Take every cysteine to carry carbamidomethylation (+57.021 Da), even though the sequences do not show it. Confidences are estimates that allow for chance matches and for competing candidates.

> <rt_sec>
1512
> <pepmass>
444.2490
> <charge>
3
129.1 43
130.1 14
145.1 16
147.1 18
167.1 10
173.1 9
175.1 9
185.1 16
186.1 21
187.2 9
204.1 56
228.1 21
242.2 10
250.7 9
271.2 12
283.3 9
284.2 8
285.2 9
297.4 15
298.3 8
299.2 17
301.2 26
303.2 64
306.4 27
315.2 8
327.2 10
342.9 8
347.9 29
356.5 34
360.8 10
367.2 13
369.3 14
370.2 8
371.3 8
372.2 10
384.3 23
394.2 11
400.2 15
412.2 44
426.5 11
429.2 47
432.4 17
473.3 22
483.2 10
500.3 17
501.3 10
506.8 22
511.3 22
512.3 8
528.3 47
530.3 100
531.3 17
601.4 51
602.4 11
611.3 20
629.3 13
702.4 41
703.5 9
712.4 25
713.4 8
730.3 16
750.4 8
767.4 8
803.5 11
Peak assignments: 147.1 (y(1)+ +K); 204.1 (y(2)+ +G); 303.2 (y(3)+ +V); 473.3 (y(5)+ +GI); 530.3 (y(6)+ +G); 601.4 (y(7)+ +A); 702.4 (y(8)+ +T); 803.5 (y(9)+ +T); 186.1 (b(2)+ +KG); 429.2 (b(4)+ +DQ); 528.3 (b(5)+ +V); 629.3 (b(6)+ +T); 315.2 (b(6)++); 730.3 (b(7)+ +T); 129.1 (y(1)-H2O+); 285.2 (y(3)-H2O+); 412.2 (b(4)-NH3+); 511.3 (b(5)-NH3+); 611.3 (b(6)-H2O+); 712.4 (b(7)-H2O+); 500.3 (a(5)+); 301.2 (b(3)+ or y(7)++); 531.3 (y(6)+ 13C); 602.4 (y(7)+ 13C); 703.5 (y(8)+ 13C)
Suggested sequence: KGDQVTTAGGIVGK
P(correct): 99%
Modified residues: none | Formula: C56H99N17O20 | Precursor mass error: -0.0 ppm | Explained intensity: 59% | Cleavages seen: 10 of 13 | Order not shown by the fragments: K1-G2, D3-Q4, G10-I11

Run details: The study covers Rhizobium sp. Leaf68 and Sphingomonas sp. Leaf257. The proteins underwent trypsin digestion. The measurements used Orbitrap Fusion as the mass spectrometer and HCD for fragmentation. Fragment tolerance: 0.5 m/z.